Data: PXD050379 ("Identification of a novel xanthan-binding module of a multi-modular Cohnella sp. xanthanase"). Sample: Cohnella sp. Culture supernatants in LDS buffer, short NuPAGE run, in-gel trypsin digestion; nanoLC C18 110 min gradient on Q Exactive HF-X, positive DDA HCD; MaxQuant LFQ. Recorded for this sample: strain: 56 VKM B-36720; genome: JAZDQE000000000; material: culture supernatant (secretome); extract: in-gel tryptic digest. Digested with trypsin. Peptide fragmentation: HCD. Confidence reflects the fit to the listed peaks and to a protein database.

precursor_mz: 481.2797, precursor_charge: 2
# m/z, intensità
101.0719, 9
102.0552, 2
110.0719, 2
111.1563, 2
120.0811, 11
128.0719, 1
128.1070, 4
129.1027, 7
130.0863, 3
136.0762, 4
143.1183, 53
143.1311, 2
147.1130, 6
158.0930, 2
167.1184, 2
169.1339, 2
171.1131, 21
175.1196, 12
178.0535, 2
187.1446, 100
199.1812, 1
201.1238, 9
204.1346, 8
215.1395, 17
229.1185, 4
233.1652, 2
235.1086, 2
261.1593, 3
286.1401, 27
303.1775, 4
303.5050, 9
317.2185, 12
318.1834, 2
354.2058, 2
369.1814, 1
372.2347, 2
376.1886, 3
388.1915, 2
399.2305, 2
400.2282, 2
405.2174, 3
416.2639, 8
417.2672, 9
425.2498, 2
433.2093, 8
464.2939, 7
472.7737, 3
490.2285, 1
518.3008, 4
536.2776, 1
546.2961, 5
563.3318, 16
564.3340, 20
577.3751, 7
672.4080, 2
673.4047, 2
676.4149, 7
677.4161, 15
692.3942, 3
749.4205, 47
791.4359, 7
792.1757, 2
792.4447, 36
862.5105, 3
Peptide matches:
1. GIDLFLQR | weak, 50%
2. GLDLFLQR | weak, 50%
The I/L forms fit the peaks equally well.
Identified fragments (best match): 101.0719 (imm. Q), 120.0811 (imm. F), 143.1183 (a2), 158.0930 (y1-NH3), 171.1131 (b2), 175.1196 (y1), 286.1401 (b3), 303.1775 (y2), 376.1886 (internal-DLF), 399.2305 (b4), 416.2639 (y3), 518.3008 (a5), 546.2961 (b5), 563.3318 (y4), 676.4149 (y5), 791.4359 (y6)